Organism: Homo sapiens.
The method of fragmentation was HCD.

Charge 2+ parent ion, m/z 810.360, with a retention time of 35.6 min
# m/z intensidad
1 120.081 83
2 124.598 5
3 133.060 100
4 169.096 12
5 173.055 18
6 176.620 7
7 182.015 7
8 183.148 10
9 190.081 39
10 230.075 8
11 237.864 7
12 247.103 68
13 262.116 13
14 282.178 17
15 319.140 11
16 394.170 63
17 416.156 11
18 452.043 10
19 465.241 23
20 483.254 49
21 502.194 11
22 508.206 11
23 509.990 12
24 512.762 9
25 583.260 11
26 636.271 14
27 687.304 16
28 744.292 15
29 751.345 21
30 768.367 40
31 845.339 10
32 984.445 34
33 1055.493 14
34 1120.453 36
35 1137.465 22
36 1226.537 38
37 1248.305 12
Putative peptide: APISNPGMSEAGNFGGN
Conf.: near certain, 99%
PTMs: none | Elemental formula: C67H102N20O25S | Intensity explained: 80% | Cleavages seen: 11 of 16 | From protein: Replication protein A 32 kDa subunit (RPA2, P15927) | Species: Homo sapiens | Observed mass: 1618.705 Da | Residues the ladder does not order: A1-P2, S4-N5, P6-M8, S9-E10
Peak annotations: [(120.08, "imm. F"), (133.06, "y1"), (169.10, "b2"), (173.06, "y2-NH3"), (190.08, "y2"), (230.08, "y3-NH3"), (247.10, "y3"), (262.12, "int NF"), (282.18, "b3"), (319.14, "int GNF"), (394.17, "y4"), (465.24, "b5-H2O"), (483.25, "b5"), (502.19, "int PGMSE"), (508.21, "y5"), (636.27, "y7"), (751.35, "b8-NH3"), (768.37, "b8"), (984.45, "b10"), (1055.49, "b11"), (1137.47, "y12"), (1226.54, "b13")]